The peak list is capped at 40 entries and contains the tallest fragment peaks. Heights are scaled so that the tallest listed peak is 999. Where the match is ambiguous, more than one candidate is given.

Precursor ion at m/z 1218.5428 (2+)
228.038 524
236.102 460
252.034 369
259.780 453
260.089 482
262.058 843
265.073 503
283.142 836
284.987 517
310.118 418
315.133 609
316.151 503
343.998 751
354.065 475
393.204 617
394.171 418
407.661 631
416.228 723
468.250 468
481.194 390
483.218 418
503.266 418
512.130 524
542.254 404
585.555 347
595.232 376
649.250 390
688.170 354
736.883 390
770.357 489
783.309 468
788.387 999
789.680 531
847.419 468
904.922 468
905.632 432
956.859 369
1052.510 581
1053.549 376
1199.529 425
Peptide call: SASSPANADTDIQDSSTPSTSPSGR - 60%
Marked peaks:
228.038 524 unknown
236.102 460 unknown
252.034 369 unknown
259.780 453 unknown
260.089 482 unknown
262.058 843 unknown
265.073 503 unknown
283.142 836 unknown
284.987 517 unknown
310.118 418 unknown
315.133 609 b4-H2O
316.151 503 unknown
343.998 751 unknown
354.065 475 unknown
393.204 617 unknown
394.171 418 unknown
407.661 631 unknown
416.228 723 y4
468.250 468 unknown
481.194 390 unknown
483.218 418 b6-H2O
503.266 418 y5
512.130 524 unknown
542.254 404 unknown
585.555 347 unknown
595.232 376 unknown
649.250 390 unknown
688.170 354 unknown
736.883 390 unknown
770.357 489 unknown
783.309 468 unknown
788.387 999 y8
789.680 531 unknown
847.419 468 unknown
904.922 468 unknown
905.632 432 unknown
956.859 369 unknown
1052.510 581 unknown
1053.549 376 unknown
1199.529 425 unknown

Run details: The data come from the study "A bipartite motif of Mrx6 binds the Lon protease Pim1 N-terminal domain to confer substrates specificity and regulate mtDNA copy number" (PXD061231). The sample under study is from Saccharomyces cerevisiae. The sample: material: mitochondria. Proteins were cut into peptides with trypsin. Acquired on impact II. Where isotope peaks gave a fragment's charge, it was converted to its singly charged m/z.